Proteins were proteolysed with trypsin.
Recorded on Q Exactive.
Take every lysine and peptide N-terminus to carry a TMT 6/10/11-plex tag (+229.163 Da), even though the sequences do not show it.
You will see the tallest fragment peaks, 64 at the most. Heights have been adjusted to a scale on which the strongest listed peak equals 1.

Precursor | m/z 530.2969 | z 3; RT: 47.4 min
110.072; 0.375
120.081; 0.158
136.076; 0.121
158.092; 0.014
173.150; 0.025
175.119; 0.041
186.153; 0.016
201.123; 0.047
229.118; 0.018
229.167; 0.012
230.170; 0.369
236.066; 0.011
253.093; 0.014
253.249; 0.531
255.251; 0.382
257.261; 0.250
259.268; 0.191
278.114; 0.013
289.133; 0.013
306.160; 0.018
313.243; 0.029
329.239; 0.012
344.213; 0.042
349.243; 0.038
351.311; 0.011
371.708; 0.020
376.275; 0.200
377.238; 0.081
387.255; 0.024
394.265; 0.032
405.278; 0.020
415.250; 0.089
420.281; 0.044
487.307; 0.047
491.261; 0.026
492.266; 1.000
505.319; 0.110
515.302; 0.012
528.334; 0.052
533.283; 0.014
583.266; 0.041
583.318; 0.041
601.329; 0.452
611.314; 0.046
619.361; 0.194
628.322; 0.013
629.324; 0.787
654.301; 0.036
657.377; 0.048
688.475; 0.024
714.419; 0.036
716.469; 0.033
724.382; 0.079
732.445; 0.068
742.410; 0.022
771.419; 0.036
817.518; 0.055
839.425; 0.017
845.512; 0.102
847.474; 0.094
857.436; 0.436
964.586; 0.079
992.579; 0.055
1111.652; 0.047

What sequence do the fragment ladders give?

The neutral mass of the precursor (m/z 530.2969, 3+) is 1587.869 Da.

Take water plus a proton (19.018) as the start and read the y series from the C-terminus:
y1 376.275: +357.257 = K(+229.16)
y2 505.319: +129.044 = E
y3 619.361: +114.042 = N
y4 732.445: +113.084 = L/I
y5 847.474: +115.029 = D
Going from the last y ion to the whole peptide (MH+): 741.40 = a gap that this step does not resolve

The b series goes from the N-terminus, and its starting value is a proton (1.007):
b1 377.238: +376.231 = F with the terminal +229.16
b2 492.266: +115.028 = D
b3 629.324: +137.058 = H
b4 742.410: +113.086 = L/I
b5 857.436: +115.026 = D

The spectrum matches FDHIDINEK, whose calculated mass is 1587.866 Da. Telling L from I takes more than these masses.

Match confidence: 0.99
Explained peaks:
H immonium 110.072
F immonium 120.081
int(ID-CO) 201.123
int(ID) 229.118
tag ion 230.170
int(DH) 253.093
b3-H2O++ 306.160
a1+ 349.243
b4++ 371.708
y1+ 376.275
b1+ 377.238
y2-H2O+ 487.307
b2+ 492.266
y2+ 505.319
a3+ 601.329
b3-H2O+ 611.314
y3+ 619.361
b3+ 629.324
y4+ 732.445
b4+ 742.410
b5-H2O+ 839.425
y5+ 847.474
b5+ 857.436